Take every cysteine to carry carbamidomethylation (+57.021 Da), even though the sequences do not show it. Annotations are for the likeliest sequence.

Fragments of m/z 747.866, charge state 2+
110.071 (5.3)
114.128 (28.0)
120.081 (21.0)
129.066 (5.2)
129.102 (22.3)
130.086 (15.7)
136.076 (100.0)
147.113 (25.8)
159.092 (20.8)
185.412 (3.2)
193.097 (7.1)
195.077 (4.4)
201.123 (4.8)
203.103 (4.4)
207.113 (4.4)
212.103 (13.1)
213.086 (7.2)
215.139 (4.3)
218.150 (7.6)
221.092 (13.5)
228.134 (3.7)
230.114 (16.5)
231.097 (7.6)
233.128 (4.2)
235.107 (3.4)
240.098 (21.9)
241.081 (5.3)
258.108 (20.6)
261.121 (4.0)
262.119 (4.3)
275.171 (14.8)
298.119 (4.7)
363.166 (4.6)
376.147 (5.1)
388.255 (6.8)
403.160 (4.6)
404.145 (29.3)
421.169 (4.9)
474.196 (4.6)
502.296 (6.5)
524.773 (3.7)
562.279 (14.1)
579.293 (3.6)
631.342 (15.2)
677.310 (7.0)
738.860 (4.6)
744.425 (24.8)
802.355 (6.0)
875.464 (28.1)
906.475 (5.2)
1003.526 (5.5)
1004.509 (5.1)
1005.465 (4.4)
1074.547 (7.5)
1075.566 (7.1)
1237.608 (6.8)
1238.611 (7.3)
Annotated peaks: y1 +K = 147.113 | y2 +A = 218.150 | y3 +G = 275.171 | y4 +L = 388.255 | y5 +N = 502.296 | y6 +E = 631.342 | y7 +L = 744.425 | y8 +M = 875.464 | y9 +Q = 1003.526 | y10 +A = 1074.547 | y11 +Y = 1237.608 | b2 +QE = 258.108 | b3 +Y = 421.169 | y1-H2O = 129.102 | y1-NH3 = 130.086 | y2-NH3 = 201.123 | b2-H2O = 240.098 | b2-NH3 = 241.081 | b3-H2O = 403.160 | b3-NH3 = 404.145 | b4-H2O = 474.196 | a2 = 230.114 | precursor-H2O 2+ = 738.860 | internal-GA = 129.066 | internal-YA-CO = 207.113 | internal-NL = 228.134 | internal-YA = 235.107 | internal-YAQ = 363.166 | imm. Y = 136.076 | y11 isotope = 1238.611
Best candidate: QEYAQMLENLGAK (near certain, 99%)
Mods: none
Bonds covered: 11 of 12
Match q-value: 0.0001
Protein match: DNA ligase (ligA, O25336)
Organism: Helicobacter pylori
Neutral mass: 1493.717 Da
Residues whose order the peaks leave open: Q1-E2

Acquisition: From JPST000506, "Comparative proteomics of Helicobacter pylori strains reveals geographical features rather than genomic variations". Sample details: organism: Helicobacter pylori. Digest: trypsin.